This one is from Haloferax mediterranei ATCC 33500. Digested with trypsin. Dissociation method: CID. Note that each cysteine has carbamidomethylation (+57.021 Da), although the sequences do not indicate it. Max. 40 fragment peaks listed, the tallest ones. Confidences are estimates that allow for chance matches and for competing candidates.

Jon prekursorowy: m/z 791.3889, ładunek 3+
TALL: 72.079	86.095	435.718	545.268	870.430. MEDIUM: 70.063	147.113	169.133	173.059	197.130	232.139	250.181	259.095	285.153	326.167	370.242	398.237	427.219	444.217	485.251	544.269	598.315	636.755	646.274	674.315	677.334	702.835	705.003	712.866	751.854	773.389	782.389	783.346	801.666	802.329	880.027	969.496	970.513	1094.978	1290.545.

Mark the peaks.
70.063 imm P, 72.079 imm V, 86.095 imm L/I, 232.139 y2, 285.153 b4, 326.167 internal-PVE, 370.242 a5, 398.237 b5, 427.219 internal-PVET, 435.718 y8++, 444.217 y4, 485.251 y9++, 545.268 y5, 598.315 b7, 674.315 y6, 773.389 y7, 870.430 y8, 969.496 y9, 1290.545 b13

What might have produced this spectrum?
AAAAIEAGDFDEEIVPVETPDGR
Certainty: probable, 90%